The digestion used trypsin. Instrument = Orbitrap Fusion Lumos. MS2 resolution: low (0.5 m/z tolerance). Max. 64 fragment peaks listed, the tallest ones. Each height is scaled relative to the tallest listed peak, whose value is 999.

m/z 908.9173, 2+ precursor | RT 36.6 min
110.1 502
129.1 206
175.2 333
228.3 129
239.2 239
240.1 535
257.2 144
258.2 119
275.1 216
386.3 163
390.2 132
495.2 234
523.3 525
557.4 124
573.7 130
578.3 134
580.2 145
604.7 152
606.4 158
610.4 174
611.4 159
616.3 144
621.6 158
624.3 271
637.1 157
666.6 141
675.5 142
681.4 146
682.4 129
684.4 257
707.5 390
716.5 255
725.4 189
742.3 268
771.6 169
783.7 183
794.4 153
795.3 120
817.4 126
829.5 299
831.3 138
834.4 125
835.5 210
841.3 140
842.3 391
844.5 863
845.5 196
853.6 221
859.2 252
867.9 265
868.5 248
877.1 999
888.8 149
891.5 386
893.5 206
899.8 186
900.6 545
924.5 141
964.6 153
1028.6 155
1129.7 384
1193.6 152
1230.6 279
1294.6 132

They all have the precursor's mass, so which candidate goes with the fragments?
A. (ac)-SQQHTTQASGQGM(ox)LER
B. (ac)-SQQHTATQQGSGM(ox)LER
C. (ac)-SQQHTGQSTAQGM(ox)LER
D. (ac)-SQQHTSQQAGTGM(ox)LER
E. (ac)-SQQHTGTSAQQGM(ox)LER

A.

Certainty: 99%
Fragment matches:
mz,ion
110.1,Imm-H
175.2,y1
240.1,b2-18
386.3,b3
495.2,a4
523.3,b4
606.4,b5-18
624.3,b5
707.5,b6-18 or y13-18^2
716.5,y13^2
725.4,b6
835.5,b7-18 or y15-18^2
844.5,y15^2
853.6,b7
893.5,y8
899.8,p-18^2
924.5,b8
964.6,y9
1193.6,y11
1294.6,y12